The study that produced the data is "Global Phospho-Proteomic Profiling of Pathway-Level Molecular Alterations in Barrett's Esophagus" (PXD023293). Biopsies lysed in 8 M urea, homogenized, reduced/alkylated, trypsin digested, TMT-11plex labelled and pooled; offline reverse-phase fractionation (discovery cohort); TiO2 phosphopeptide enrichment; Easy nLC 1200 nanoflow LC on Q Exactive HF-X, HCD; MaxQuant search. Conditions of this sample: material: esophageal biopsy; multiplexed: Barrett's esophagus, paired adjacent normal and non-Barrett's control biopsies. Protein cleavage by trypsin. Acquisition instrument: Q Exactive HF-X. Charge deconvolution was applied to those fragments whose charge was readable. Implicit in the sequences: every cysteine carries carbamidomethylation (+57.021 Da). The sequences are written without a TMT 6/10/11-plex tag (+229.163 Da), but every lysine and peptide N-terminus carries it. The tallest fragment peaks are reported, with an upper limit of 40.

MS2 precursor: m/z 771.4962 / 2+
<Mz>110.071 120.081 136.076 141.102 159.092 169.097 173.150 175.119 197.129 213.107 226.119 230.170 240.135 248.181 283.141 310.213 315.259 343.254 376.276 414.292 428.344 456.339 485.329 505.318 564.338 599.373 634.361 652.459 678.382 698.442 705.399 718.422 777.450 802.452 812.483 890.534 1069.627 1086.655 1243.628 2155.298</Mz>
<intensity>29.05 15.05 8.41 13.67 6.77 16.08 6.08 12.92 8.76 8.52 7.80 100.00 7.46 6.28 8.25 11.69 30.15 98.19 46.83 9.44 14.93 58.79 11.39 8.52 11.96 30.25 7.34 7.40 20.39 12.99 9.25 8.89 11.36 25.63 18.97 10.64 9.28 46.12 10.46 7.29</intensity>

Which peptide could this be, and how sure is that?
LIPVLVNGMK, probability 99%

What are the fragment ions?
376.28 = y1, 564.34 = y3, 678.38 = y4, 777.45 = y5, 890.53 = y6, 1086.66 = y8, 343.25 = b1, 456.34 = b2, 652.46 = b4, 1069.63 = y8-NH3, 315.26 = a1, 428.34 = a2, 197.13 = internal PV, 310.21 = internal IPV, 230.17 = intact tag

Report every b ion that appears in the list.
b1, b2 and b4.

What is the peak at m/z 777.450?
The signal at m/z 777.450 corresponds to y5, namely the last 5 residues (VNGMK), charge 1+.

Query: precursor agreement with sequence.
A theoretical m/z of 771.4963 puts the error at -0.1 ppm.